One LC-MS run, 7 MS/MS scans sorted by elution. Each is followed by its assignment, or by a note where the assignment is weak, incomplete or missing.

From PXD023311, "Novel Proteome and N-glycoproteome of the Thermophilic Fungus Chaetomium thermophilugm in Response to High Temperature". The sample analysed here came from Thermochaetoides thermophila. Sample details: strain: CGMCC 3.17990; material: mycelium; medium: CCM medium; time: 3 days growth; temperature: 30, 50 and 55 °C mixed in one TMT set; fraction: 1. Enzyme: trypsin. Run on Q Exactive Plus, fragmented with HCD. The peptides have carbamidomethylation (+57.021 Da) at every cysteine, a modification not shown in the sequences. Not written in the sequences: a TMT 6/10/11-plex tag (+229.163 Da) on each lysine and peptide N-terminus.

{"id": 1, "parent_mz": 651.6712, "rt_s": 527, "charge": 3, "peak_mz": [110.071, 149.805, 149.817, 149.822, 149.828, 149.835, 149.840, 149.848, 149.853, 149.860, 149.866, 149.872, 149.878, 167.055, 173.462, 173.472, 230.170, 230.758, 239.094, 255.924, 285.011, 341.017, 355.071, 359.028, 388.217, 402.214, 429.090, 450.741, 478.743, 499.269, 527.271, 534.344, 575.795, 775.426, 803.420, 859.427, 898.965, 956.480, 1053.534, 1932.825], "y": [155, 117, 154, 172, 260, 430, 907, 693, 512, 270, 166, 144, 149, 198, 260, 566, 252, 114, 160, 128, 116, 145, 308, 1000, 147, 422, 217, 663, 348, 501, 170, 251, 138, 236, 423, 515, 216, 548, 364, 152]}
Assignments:
* 859.43 = y_8
* 956.48 = y_9
* 478.74 = y_9²⁺
* 1053.53 = y_10
* 527.27 = y_10²⁺
* 575.80 = y_11²⁺
* 803.42 = b_5
* 402.21 = b_5²⁺
* 450.74 = b_6²⁺
* 499.27 = b_7²⁺
* 775.43 = a_5
* 230.17 = cleaved tag
Call: RDSSQPPPPQSSSTPR
Reliability: probable
Modifications: only the fixed ones
Elemental formula: C78[13C]4H134N25[15N]O29
Theoretical neutral mass: 1951.9915 Da
Matched intensity: 36%
Precursor neutral mass: 1951.992 Da
Stretches of unproven order: R1-Q5, P9-R16

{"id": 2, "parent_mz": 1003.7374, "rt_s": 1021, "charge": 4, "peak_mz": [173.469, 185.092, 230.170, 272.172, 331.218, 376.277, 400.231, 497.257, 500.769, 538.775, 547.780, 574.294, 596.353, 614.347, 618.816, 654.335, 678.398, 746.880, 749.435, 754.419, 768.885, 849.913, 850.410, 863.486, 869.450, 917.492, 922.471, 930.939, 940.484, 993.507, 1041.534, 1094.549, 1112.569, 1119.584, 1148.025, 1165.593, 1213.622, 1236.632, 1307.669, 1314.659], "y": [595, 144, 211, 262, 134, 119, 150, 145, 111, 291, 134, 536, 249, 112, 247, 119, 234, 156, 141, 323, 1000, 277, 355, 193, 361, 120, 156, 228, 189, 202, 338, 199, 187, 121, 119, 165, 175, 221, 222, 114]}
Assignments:
* 376.28 = y_1
* 678.40 = y_4
* 749.44 = y_5
* 863.49 = y_6
* 614.35 = b_4
* 917.49 = b_7
* 1119.58 = b_9
* 1307.67 = b_11
* 230.17 = cleaved tag
Call: QNAATTTTTSTGTSTTSTNTDPSTPSVTNANASTNK with a sodium ion in place of a proton (+21.982 Da); the site is not settled
Reliability: uncertain
Precursor neutral mass: 4010.920 Da

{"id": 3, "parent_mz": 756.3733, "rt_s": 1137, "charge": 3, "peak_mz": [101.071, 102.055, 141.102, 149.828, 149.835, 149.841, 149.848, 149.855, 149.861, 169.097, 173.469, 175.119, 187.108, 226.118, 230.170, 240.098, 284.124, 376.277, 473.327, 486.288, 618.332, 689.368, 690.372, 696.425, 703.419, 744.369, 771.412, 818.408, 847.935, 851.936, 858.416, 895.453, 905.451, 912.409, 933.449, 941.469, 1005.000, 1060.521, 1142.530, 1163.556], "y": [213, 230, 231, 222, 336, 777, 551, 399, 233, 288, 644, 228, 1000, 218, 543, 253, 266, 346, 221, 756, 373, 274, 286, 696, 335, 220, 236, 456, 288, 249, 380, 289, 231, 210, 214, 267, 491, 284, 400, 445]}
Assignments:
* 175.12 = y_1
* 912.41 = y_7
* 486.29 = b_2
* 696.43 = b_4
* 101.07 = imm. Q
* 102.06 = imm. E
* 230.17 = cleaved tag
Call: QQPIPDATNSATTEEYNR picked at isotope +3
Reliability: uncertain
Precursor neutral mass: 2266.098 Da (M+3 peak)

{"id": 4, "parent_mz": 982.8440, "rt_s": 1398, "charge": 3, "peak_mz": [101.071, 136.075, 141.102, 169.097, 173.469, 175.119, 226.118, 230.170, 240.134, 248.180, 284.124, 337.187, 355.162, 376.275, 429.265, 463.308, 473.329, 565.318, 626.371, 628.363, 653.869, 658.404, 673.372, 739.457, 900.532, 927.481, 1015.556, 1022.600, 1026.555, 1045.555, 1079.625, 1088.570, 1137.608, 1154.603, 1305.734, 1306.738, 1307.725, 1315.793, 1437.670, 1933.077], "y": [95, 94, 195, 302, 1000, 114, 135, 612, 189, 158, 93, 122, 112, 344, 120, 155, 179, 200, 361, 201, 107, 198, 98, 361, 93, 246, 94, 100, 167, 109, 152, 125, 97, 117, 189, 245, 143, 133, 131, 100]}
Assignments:
* 376.28 = y_1
* 463.31 = y_2
* 626.37 = y_3
* 739.46 = y_4
* 1022.60 = y_7
* 1079.63 = y_8
* 1305.73 = y_10
* 429.27 = b_2
* 628.36 = b_4
* 927.48 = b_7
* 1026.56 = b_8
* 1154.60 = b_9
* 284.12 = int(PEG)
* 355.16 = int(QPE)
* 101.07 = imm. Q
* 136.08 = imm. Y
* 230.17 = cleaved tag
* 1306.74 = y_10 iso1
Call: QAAQQGNVQGQN[+0.9840]GQPEGPSVIYSK picked at isotope +2
Reliability: favoured
Precursor neutral mass: 2945.510 Da (M+2 peak)

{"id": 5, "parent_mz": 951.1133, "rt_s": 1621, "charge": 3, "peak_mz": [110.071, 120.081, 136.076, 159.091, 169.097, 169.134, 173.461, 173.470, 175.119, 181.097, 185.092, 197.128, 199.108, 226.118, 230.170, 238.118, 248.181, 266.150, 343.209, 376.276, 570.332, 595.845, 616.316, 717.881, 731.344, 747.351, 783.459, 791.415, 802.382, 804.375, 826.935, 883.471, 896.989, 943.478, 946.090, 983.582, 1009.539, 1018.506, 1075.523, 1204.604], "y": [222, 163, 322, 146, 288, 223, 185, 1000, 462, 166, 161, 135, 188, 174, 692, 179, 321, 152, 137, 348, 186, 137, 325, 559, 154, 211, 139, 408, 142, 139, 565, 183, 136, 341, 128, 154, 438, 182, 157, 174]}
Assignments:
* 175.12 = y_1
* 616.32 = y_5
* 731.34 = y_6
* 802.38 = y_7
* 747.35 = b_4
* 804.38 = b_5
* 1018.51 = b_7
* 1075.52 = b_8
* 159.09 = imm. W
* 230.17 = cleaved tag
Call: WDTN[+0.9840]GLTGPTAVEM[+15.9949]SQDAN[+0.9840]GQQQR
Reliability: probable
Modifications: deamidation on N4, oxidation on M14 and deamidation on N19
Elemental formula: C114[13C]4H184N33[15N]O46S
Theoretical neutral mass: 2850.2929 Da
Matched intensity: 25%
Precursor neutral mass: 2850.318 Da
Stretches of unproven order: W1-N4, L6-T7, P9-D17, G20-Q23

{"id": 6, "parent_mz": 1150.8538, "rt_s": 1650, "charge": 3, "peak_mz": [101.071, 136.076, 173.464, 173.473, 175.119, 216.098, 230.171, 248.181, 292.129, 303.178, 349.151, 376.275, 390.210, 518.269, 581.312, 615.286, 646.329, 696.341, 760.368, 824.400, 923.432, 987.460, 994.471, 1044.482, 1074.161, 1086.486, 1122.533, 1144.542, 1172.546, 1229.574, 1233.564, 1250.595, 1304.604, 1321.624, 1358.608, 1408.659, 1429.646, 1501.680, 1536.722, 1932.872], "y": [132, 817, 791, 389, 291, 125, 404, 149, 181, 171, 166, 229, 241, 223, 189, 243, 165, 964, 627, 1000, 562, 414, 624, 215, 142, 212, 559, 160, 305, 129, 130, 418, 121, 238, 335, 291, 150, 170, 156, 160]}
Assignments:
* 175.12 = y_1
* 303.18 = y_2
* 390.21 = y_3
* 518.27 = y_4
* 646.33 = y_5
* 760.37 = y_6
* 923.43 = y_7
* 994.47 = y_8
* 1122.53 = y_9
* 1250.60 = y_10
* 1321.62 = y_11
* 1408.66 = y_12
* 1536.72 = y_13
* 581.31 = b_3
* 696.34 = b_4
* 824.40 = b_5
* 987.46 = b_6
* 1044.48 = b_7
* 1172.55 = b_8
* 1229.57 = b_9
* 1358.61 = b_10
* 1429.65 = b_11
* 1233.56 = y_10-NH3
* 1304.60 = y_11-NH3
* 1932.87 = y_16-NH3
* 1144.54 = a_8
* 216.10 = int(QS)
* 292.13 = int(QY)
* 349.15 = int(QYG)
* 101.07 = imm. Q
* 136.08 = imm. Y
* 230.17 = cleaved tag
Call: TSYN[+0.9840]QYGQGEAASYYQSAQQAYNQQSQR picked at isotope +1
Reliability: probable
Modifications: deamidation on N4
Elemental formula: C144[13C]4H214N41[15N]O54
Theoretical neutral mass: 3448.5395 Da
Matched intensity: 82%
Precursor neutral mass: 3449.540 Da (M+1 peak)
Stretches of unproven order: T1-Y3, A12-Y15

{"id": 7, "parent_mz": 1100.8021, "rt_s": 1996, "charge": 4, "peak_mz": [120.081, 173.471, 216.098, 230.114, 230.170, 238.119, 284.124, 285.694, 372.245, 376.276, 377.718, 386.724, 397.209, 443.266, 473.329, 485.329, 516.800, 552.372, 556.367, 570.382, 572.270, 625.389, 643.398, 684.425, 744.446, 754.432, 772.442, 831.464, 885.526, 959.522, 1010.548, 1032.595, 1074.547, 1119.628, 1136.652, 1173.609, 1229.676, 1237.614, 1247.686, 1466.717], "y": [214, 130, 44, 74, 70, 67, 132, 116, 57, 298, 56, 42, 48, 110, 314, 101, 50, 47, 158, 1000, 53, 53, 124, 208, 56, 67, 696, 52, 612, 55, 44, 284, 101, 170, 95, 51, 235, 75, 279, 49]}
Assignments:
* 376.28 = y_1
* 473.33 = y_2
* 570.38 = y_3
* 285.69 = y_3²⁺
* 684.43 = y_4
* 831.46 = y_5
* 959.52 = y_6
* 1074.55 = y_7
* 1237.61 = y_8
* 1466.72 = y_10
* 372.25 = b_2
* 485.33 = b_3
* 556.37 = b_4
* 643.40 = b_5
* 772.44 = b_6
* 885.53 = b_7
* 1032.60 = b_8
* 1119.63 = b_9
* 1247.69 = b_10
* 552.37 = y_3-H2O
* 1010.55 = y_7-CH4SO
* 1173.61 = y_8-CH4SO
* 625.39 = b_5-H2O
* 754.43 = b_6-H2O
* 1229.68 = b_10-H2O
* 744.45 = a_6
* 216.10 = int(SQ)
* 230.11 = int(TQ)
* 284.12 = int(PAD)
* 397.21 = int(PADI)
* 572.27 = int(PSASTQ)
* 120.08 = imm. F
* 230.17 = cleaved tag
Call: AALASELFSQPSASTQTQ[+0.9840]SSSNPADILTQYDQM[+15.9949]NPPK picked at isotope +1
Reliability: uncertain
Alternative assignments: AALASELFSQPSASTQ[+0.9840]TQSSSNPADILTQYDQM[+15.9949]NPPK picked at isotope +1, uncertain
Precursor neutral mass: 4399.179 Da (M+1 peak)